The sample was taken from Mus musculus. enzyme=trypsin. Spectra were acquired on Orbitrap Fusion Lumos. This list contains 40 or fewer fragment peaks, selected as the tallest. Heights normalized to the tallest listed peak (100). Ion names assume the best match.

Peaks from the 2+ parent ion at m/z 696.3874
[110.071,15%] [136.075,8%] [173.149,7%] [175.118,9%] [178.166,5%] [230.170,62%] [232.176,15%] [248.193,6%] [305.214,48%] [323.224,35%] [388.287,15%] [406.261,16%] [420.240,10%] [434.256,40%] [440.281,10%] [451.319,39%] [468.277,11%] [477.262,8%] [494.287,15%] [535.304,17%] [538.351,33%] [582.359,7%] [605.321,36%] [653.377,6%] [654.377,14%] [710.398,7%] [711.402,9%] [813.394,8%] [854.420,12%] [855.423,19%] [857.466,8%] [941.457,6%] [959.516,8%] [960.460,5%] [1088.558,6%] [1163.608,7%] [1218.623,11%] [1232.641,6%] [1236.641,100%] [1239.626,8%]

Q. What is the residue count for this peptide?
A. The peptide has 7 residues.

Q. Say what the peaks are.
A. {"y(1)+ +K[TMTpro]": 451.319, "y(2)+ +S": 538.351, "y(3)+ +D": 653.377, "y(4)+ +G": 710.398, "y(5)+ +F": 857.466, "b(1)+ +[TMTpro]-E": 434.256, "b(2)+ +T": 535.304, "b(5)+ +FGD": 854.420, "b(6)+ +S": 941.457, "a(1)+": 406.261, "a(3)+": 654.377, "intact tag": 305.214}

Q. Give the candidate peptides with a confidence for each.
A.
1. [TMTpro]-ETFGDSK[TMTpro]	0.99

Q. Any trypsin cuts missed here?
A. No missed sites.

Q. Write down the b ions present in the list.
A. b1, b2, b5 and b6.